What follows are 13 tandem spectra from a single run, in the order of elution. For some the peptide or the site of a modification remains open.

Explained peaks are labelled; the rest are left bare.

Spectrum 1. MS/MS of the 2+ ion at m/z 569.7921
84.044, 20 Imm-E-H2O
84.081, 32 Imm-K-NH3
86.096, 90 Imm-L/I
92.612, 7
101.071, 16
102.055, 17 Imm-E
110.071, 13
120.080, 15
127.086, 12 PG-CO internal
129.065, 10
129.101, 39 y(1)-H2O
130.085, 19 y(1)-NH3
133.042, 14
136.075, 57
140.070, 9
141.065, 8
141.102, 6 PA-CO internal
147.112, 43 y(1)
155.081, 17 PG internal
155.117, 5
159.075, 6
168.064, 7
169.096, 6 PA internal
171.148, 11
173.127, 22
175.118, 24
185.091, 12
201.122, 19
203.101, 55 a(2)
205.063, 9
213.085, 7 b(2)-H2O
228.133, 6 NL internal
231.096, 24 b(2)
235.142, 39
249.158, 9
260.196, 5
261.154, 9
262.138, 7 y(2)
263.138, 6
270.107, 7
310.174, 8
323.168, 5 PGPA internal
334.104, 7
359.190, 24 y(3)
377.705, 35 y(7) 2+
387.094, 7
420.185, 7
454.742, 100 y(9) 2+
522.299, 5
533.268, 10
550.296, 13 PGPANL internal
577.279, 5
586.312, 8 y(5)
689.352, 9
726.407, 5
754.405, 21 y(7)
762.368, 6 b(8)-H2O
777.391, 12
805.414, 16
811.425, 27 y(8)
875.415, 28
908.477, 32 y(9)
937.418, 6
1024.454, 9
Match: TEPGPANLPDK
How sure: firm, 99%

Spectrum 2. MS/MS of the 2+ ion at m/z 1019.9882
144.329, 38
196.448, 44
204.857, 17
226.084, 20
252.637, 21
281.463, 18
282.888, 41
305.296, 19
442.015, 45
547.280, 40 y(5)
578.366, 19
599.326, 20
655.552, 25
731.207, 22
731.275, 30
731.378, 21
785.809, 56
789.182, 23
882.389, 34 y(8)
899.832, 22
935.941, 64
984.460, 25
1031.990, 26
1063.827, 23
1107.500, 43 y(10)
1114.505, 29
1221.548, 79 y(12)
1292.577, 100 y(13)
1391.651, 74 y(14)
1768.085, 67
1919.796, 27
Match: AETSTRVAGGPQGYDSEGVR with an M+2 precursor
How sure: good, 90%

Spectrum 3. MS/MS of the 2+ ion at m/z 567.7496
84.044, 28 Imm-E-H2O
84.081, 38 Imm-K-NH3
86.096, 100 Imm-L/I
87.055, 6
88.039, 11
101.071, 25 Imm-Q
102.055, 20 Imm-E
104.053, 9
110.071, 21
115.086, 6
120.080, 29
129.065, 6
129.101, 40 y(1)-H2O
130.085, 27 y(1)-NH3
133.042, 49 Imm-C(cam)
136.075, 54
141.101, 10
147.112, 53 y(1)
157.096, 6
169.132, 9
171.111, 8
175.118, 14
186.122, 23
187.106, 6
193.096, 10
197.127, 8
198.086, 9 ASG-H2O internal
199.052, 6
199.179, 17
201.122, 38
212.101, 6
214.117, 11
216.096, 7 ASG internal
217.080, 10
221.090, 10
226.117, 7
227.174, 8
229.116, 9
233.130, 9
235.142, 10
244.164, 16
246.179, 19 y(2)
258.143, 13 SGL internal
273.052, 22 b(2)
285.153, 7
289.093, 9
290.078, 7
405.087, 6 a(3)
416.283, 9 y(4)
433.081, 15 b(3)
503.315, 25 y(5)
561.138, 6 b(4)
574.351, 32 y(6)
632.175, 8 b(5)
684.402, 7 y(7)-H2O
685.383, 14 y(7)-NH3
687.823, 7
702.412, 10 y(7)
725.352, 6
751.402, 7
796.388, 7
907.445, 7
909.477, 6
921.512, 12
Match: C(pyrocam)EC(cam)QASGLVK
How sure: fair, 75%
Also possible: none of these, speculative, 25%

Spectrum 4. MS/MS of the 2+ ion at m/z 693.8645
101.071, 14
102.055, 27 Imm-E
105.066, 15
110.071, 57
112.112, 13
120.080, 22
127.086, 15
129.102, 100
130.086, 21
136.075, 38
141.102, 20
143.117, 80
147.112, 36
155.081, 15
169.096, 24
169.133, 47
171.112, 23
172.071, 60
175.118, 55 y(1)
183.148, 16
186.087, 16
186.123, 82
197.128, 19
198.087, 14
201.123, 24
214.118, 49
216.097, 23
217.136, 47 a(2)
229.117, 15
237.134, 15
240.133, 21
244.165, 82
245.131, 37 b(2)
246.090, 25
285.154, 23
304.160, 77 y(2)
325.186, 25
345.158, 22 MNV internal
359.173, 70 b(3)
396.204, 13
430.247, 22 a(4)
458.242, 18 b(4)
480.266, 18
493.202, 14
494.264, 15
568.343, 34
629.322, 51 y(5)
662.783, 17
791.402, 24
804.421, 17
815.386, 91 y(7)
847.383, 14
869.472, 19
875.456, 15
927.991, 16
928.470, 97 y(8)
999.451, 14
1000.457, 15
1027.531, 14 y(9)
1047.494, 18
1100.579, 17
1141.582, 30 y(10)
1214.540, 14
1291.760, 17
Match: IMNVIGEPIDER with an M+1 precursor
How sure: good, 90%

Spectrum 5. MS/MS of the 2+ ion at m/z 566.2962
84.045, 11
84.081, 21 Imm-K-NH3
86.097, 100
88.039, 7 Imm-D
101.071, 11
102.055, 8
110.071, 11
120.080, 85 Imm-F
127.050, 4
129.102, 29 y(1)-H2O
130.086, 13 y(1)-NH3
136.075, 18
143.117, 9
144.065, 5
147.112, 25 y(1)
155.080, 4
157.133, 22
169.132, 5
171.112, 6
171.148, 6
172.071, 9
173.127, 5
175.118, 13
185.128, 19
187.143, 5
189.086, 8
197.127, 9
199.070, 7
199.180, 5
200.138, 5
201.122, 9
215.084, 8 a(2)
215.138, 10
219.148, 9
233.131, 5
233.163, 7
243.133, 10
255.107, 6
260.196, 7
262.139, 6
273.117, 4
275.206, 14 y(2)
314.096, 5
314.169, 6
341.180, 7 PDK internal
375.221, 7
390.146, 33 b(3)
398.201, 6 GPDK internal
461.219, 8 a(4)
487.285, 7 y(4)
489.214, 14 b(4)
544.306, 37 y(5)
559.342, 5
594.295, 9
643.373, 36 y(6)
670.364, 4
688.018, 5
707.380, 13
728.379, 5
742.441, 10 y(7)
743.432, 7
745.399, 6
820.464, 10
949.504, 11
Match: C(pyrocam)VFVVGPDKK
How sure: fair, 70%
Also possible: none of these, speculative, 30%

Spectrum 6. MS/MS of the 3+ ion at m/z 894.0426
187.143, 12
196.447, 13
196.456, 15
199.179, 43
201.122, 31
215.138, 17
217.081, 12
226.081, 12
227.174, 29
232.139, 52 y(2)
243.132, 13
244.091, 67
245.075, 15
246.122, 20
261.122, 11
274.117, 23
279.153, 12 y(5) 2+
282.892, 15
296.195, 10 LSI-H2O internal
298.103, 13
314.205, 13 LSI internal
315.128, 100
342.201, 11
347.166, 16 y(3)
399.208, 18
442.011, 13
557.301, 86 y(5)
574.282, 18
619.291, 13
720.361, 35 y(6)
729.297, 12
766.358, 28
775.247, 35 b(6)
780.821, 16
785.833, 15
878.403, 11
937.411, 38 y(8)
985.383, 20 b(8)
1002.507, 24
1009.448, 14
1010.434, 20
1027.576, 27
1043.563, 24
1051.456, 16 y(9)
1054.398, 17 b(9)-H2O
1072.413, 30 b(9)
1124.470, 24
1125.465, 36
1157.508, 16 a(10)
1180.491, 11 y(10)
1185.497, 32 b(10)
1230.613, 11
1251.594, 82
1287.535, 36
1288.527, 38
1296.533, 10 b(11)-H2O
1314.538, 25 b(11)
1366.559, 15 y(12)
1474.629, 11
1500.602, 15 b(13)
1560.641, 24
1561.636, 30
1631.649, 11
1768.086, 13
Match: C(pyrocam)EDC(cam)ARPLSIEADENGC(cam)YPLDGR
How sure: fair, 70%
Also possible: none of these, speculative, 30%

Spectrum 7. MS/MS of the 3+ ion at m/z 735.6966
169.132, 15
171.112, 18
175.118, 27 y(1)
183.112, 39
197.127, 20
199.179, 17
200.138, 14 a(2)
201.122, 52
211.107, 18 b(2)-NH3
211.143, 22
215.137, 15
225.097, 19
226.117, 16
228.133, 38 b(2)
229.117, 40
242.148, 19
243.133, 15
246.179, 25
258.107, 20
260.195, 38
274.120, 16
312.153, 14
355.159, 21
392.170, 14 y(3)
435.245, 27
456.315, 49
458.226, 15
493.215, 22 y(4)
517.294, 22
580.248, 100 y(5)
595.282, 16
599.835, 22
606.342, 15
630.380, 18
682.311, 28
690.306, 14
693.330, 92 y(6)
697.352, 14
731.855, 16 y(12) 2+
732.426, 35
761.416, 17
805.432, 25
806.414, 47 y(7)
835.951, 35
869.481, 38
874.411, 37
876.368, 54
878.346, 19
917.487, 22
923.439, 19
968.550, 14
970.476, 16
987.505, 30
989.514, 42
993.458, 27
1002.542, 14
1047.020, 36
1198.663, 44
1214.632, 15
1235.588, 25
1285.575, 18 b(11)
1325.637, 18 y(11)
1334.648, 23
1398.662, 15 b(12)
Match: LNDGTLQHYDQLLISTGC(cam)R with an M+1 precursor
How sure: firm, 99%

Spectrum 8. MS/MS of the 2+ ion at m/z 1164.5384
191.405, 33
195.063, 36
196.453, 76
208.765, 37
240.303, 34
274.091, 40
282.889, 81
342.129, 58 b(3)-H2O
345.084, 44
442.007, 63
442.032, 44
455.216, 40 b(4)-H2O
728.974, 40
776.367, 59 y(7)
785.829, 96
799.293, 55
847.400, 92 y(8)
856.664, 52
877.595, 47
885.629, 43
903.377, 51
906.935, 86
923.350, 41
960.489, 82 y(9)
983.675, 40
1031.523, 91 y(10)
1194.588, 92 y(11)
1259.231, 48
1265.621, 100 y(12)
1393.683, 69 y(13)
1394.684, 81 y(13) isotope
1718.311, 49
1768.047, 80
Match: EETLC(cam)DSVQAYALAC(cam)QNAGVK with an M+1 precursor
How sure: good, 90%

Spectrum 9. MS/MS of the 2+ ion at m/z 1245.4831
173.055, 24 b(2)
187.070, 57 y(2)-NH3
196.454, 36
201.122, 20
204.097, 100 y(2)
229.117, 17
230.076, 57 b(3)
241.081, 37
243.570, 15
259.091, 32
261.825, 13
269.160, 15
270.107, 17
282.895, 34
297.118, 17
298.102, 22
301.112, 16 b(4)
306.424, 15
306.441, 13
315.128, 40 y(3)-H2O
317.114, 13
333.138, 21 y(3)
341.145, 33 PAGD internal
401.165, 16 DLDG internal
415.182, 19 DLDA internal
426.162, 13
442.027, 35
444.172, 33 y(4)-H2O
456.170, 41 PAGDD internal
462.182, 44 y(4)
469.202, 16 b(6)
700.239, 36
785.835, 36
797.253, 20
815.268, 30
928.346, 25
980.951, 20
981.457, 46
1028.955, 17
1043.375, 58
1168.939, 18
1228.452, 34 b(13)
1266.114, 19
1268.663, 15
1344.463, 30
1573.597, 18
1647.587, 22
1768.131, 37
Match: DGGAPAGDDEDDLDADDLDGVEEGQ
How sure: good, 90%

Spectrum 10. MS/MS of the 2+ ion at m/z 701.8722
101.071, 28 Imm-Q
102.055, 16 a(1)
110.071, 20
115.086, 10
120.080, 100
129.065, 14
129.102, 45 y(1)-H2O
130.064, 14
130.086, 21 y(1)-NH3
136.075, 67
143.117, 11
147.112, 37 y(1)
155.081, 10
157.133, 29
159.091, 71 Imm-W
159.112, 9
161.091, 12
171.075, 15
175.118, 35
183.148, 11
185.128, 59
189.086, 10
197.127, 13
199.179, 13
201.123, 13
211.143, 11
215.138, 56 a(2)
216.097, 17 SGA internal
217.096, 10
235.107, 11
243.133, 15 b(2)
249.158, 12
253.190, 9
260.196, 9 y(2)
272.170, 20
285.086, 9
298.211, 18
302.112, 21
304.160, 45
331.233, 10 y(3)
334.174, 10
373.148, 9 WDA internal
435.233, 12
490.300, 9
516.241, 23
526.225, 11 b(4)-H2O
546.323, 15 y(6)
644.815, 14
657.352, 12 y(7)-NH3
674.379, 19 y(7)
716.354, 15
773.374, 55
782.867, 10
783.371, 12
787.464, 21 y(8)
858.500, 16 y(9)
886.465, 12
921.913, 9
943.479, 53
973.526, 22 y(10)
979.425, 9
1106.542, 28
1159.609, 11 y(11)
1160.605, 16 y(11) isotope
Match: EIWDAIQSGAALK with an M+1 precursor
How sure: firm, 99%

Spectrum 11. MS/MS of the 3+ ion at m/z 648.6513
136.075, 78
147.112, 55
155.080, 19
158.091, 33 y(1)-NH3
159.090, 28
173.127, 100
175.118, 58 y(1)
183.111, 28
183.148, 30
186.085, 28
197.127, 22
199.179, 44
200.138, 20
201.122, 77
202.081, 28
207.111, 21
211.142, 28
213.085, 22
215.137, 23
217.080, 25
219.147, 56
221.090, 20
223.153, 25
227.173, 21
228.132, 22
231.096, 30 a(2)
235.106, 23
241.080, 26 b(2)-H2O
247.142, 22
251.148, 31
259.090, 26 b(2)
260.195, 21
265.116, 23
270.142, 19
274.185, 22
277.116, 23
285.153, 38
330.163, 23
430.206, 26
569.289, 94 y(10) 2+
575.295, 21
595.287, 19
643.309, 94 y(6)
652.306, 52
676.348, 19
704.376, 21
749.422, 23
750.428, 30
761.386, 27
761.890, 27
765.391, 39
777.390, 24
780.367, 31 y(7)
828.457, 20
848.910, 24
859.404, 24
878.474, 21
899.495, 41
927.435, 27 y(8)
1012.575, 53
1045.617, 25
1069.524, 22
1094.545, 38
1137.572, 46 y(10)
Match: EEASFELPLFHPGNAER with an M+1 precursor
How sure: good, 90%

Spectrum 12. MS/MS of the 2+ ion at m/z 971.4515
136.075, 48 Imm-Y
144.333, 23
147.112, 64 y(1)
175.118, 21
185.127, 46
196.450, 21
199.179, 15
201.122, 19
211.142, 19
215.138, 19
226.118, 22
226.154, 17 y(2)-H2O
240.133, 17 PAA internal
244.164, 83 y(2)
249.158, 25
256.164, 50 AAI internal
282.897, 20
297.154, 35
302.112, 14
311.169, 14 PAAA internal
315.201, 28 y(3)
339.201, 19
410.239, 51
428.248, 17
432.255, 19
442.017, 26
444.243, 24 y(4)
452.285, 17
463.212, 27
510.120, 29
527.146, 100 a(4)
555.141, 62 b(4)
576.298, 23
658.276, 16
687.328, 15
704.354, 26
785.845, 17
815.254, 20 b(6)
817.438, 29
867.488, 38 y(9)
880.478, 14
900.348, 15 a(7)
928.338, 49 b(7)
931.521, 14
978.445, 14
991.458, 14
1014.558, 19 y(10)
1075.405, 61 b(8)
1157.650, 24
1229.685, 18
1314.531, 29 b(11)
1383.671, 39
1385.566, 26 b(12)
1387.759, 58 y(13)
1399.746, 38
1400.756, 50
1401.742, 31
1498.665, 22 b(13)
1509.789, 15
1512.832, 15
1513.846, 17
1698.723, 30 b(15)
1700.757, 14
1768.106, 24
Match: C(cam)C(cam)N(-nh3)HPYLFPAAAIEAPK
How sure: fair, 75%
Also possible: none of these, speculative, 25%

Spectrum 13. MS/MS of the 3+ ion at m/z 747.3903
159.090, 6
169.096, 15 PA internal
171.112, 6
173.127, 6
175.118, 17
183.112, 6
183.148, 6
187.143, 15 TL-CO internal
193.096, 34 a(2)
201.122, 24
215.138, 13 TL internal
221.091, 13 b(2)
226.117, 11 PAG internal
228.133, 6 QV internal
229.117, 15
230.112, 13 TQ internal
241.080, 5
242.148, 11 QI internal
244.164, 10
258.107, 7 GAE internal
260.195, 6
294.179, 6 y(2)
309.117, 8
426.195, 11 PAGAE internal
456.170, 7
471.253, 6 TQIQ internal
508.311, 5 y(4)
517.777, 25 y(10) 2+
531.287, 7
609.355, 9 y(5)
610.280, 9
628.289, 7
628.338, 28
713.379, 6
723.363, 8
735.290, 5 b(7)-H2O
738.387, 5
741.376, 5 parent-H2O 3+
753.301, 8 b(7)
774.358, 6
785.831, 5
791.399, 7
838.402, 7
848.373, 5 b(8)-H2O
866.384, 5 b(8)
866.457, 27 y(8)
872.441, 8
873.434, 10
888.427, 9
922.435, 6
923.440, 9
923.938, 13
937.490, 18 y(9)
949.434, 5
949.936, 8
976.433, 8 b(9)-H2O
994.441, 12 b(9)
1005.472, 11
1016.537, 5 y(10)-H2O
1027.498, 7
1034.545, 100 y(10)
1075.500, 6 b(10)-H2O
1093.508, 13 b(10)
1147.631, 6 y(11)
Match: GYSN(deam)TTQIQVLPAGAETTLFK
How sure: fair, 75%
Also possible: GYSNTTQ(deam)IQVLPAGAETTLFK, speculative, 20%
Same sequence; the site is what is uncertain.

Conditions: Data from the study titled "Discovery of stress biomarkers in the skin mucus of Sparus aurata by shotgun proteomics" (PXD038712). The sample was obtained from Sparus aurata. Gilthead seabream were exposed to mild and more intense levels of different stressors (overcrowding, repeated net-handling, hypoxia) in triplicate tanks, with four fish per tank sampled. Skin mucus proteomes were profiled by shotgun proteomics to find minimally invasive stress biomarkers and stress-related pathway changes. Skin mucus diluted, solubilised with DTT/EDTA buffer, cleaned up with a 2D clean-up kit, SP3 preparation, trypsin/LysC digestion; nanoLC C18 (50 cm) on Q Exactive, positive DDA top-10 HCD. Recorded for this sample: material: skin mucus; treatment: repeated net-handling. Peptides were generated by digestion with trypsin. The measurements were made on Q Exactive.